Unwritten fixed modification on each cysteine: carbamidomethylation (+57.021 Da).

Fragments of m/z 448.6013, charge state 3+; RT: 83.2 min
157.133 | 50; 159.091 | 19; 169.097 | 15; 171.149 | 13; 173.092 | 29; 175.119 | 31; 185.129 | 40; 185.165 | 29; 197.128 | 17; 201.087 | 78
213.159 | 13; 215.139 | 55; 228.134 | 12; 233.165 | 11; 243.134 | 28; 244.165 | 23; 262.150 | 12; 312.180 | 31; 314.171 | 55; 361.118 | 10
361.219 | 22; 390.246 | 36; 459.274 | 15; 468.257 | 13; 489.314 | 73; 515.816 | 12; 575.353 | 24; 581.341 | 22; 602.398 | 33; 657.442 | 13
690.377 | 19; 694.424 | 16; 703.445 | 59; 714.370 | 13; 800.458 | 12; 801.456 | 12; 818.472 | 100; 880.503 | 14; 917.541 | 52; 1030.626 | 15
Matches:
1. IAELVDTLVSRK (99%)
PTMs: none
Theoretical neutral mass: 1342.7820 Da
Mass error: +0.0 ppm
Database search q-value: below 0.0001
Organism: Ruegeria pomeroyi
Residues whose order the peaks leave open: I1-A2, S10-K12
Assignments: 157.133 [a2], 173.092 [internal AE-28], 185.129 [b2], 185.165 [internal LV-28], 197.128 [internal TL-18], 201.087 [internal AE], 213.159 [internal LV], 215.139 [internal TL], 243.134 [internal EL], 314.171 [b3], 390.246 [y3], 459.274 [y8(2+)], 489.314 [y4], 515.816 [y9(2+)], 602.398 [y5], 703.445 [y6], 800.458 [y7-18], 801.456 [y7-18+i], 818.472 [y7], 917.541 [y8], 1030.626 [y9]
Probably mixed in: AGVAPAWLLSHPK (3+, m/z 449.59): 228.134 [b3], 244.165 [y2], 468.257 [y4], 581.341 [y5], 694.424 [y6], 880.503 [y7]

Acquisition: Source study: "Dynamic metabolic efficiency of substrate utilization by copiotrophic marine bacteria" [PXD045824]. Species listed for the study: Alteromonas macleodii and Ruegeria pomeroyi DSS-3. Protein cleavage by trypsin. Instrument: Orbitrap Fusion.